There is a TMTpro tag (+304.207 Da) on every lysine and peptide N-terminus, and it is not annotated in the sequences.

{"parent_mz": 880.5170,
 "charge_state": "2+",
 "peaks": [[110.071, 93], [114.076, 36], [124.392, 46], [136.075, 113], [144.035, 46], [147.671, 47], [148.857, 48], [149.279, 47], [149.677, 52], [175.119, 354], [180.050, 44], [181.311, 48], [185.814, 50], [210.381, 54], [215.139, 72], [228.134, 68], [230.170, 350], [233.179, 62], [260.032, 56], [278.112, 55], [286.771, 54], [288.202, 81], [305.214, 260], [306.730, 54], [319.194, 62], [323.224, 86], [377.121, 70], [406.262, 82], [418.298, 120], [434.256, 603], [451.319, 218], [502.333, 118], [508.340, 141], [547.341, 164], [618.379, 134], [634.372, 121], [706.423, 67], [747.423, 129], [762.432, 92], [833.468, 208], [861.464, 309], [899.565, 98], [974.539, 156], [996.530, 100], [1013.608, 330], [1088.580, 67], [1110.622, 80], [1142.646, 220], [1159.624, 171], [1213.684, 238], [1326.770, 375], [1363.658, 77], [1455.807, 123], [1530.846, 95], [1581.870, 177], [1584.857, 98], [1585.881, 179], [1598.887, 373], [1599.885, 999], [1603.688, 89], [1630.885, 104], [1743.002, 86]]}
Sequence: ELAENINAVTLLR
Probability: 99%
PTMs: only the fixed ones
Molecular formula: C71[13C]7H135N19[15N]2O24
Monoisotopic mass: 1759.0164 Da
Explained intensity: 48%
Bond coverage: 11 of 12
Protein match: Golgin subfamily A member 4 (Golga4, Q91VW5)
Protein positions: 1362-1374
Taxon: Mus musculus
Neutral mass: 1759.019 Da
Peak identities: 175.119 (y1), 215.139 (internal-TL), 228.134 (internal-NI), 288.202 (y2), 305.214 (intact tag), 406.262 (a1), 434.256 (b1), 502.333 (y4), 547.341 (b2), 618.379 (b3), 747.423 (b4), 833.468 (a5), 861.464 (b5), 899.565 (y8), 974.539 (b6), 1013.608 (y9), 1088.580 (b7), 1142.646 (y10), 1159.624 (b8), 1213.684 (y11), 1326.770 (y12), 1455.807 (b11-NH3)

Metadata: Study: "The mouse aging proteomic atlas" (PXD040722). The sample analysed here came from Mus musculus. Conditions of this sample: strain: C57BL/6J; genotype: wild type; mixed in run: ages 6, 15, 24 and 30 months. Protease: trypsin. The mass spectrometer used for acquisition was Orbitrap Fusion Lumos.